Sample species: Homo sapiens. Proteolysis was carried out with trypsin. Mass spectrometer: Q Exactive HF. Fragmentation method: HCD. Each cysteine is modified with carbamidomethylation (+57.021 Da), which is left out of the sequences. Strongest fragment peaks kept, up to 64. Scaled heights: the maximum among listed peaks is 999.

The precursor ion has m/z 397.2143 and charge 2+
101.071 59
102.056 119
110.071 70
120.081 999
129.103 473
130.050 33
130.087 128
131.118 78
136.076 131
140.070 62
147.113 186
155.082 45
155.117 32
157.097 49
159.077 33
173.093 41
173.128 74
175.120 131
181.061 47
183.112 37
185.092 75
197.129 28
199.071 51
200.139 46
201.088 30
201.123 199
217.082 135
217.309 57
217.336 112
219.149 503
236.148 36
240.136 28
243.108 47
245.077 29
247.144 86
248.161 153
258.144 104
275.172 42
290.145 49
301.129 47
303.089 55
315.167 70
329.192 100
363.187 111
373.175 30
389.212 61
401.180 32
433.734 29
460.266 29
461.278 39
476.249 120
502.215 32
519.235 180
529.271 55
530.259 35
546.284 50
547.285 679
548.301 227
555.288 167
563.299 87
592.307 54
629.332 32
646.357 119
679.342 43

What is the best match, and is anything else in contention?
1. FVASNQK: 0.99

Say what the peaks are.
120.08: imm. F, 547.29: y5, 219.15: a2, 129.10: y1-H2O, 147.11: y1, 130.09: y1-NH3, 476.25: y4, 646.36: y6, 258.14: y2-NH3, 247.14: b2, 315.17: y6-NH3++, 389.21: y3, 101.07: imm. Q, 529.27: y5-H2O, 243.11: int(NQ), 275.17: y2, 530.26: y5-NH3, 159.08: int(AS), 401.18: int(ASNQ), 629.33: y6-NH3

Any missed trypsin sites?
No.

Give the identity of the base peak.
The peak at m/z 120.081 is assigned to imm. F, which represents the immonium ion of phenylalanine.

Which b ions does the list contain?
b2.